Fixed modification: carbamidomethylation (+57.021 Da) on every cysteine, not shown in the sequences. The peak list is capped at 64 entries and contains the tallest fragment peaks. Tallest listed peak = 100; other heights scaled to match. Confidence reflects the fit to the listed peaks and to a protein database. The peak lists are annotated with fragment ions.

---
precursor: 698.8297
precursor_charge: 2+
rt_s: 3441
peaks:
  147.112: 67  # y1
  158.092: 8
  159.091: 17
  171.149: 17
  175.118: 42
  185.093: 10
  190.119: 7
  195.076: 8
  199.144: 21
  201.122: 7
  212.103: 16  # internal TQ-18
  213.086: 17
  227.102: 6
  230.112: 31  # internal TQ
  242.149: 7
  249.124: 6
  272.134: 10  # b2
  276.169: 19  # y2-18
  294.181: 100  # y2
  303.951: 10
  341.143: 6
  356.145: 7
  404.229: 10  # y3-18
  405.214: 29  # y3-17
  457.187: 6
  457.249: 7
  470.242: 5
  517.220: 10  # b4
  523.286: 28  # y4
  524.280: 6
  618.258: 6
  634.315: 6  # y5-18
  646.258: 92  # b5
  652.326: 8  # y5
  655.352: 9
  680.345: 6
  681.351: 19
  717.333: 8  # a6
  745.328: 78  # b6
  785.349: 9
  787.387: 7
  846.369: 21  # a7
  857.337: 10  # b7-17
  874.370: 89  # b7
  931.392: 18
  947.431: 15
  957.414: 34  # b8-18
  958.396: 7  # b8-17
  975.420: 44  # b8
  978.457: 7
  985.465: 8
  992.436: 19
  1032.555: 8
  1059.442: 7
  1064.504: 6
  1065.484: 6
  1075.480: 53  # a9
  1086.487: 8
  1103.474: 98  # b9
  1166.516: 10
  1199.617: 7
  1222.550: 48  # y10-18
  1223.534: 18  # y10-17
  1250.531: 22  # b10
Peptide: RDMNEVETQFK
Confidence: 99%
Calculated monoisotopic mass: 1395.6453 Da; Mass error: -0.3 ppm; Bonds covered: 8 of 10; From protein: Endoplasmic reticulum aminopeptidase 1 (ERAP1, Q9NZ08); Species: Homo sapiens; Precursor neutral mass: 1395.645 Da; Order not shown by the fragments: R1-D2, M3-N4

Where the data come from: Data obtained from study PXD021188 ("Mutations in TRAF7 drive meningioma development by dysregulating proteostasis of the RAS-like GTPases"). Sample origin: Homo sapiens. Tryptic digests of meningeal cells; about 3 µg peptides on an Ultimate 3000 RSLCnano with in-house C18 column and 140 min gradient, coupled to a Q Exactive HF; data-dependent top-16 acquisition, positive mode, HCD. Experimental condition: material: primary meningeal cells; extract: tryptic digest, total proteome. The proteins underwent trypsin digestion. Data acquired on Q Exactive HF.